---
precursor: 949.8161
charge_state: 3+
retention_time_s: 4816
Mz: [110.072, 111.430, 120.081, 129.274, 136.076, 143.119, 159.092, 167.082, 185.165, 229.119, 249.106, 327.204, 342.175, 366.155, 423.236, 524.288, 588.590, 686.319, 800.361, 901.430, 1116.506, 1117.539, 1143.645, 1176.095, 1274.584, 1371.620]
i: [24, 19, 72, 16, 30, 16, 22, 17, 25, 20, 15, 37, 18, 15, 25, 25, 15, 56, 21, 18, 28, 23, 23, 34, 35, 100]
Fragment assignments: 423.236 [y3], 800.361 [y6], 1116.506 [y9], 1274.584 [y11], 1371.620 [y12], 686.319 [y12^2], 327.204 [b3], 1143.645 [b10], 185.165 [a2], 229.119 [internal EV], 120.081 [F immonium]
Peptide matches:
#1 LVNIGFKEIEVSFPSASQTDFDFTR (confidence 90%)
Modified residues: none
Molecular formula: C130H195N31O41
Intensity explained: 59%
Order taken from the database: L1-N3, I4-E10, V11-F13, S15-A16, S17-T19, D20-D22, F23-R25

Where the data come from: The sample under study is from Saccharomyces cerevisiae. Conditions of this sample: material: mitochondria; genotype: fmp40 deletion; method: Orbitrap Exploris 480, DDA positive mode. The digestion used trypsin. Fragmentation = HCD.